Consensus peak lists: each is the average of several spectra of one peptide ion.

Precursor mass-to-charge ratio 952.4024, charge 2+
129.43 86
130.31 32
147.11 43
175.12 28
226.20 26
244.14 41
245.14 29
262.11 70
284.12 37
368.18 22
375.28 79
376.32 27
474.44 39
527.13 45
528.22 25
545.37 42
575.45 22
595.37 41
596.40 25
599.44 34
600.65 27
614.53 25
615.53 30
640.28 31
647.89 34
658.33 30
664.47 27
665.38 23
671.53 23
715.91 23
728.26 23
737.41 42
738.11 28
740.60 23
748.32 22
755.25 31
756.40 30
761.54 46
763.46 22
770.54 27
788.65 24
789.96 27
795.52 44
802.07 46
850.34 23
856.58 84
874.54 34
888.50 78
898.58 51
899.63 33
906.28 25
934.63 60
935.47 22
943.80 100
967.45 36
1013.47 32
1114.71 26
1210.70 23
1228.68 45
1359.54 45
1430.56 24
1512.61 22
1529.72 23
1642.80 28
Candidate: EGDENMNTDHSEAVLDK
Assignment confidence: 0.99
Mods: none
Formula: C75H118N22O34S
Bond coverage: 11 of 16
Assigned peaks:
943.80: precursor-H2O++
375.28: y3+
262.11: y2+
898.58: y8+
761.54: y7+
802.07: y14++
527.13: b5-H2O+
1228.68: y11+
1359.54: y12+ or b12+
147.11: y1+
737.41: y13++
545.37: y5+ or b5+
474.44: y4+
284.12: b3-H2O+
899.63: y8+ isotope
1013.47: y9+
658.33: b6-H2O+
1642.80: b15+
376.32: y3+ isotope
1114.71: y10+
1430.56: b13+
1529.72: b14+
715.91: b13++
671.53: y12-H2O++ or b12-H2O++
1210.70: y11-H2O+
1512.61: b14-NH3+

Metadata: Material from Zea mays was analysed. Fragmentation type: HCD. Fragments were measured at unit resolution, so match them within 0.5 m/z.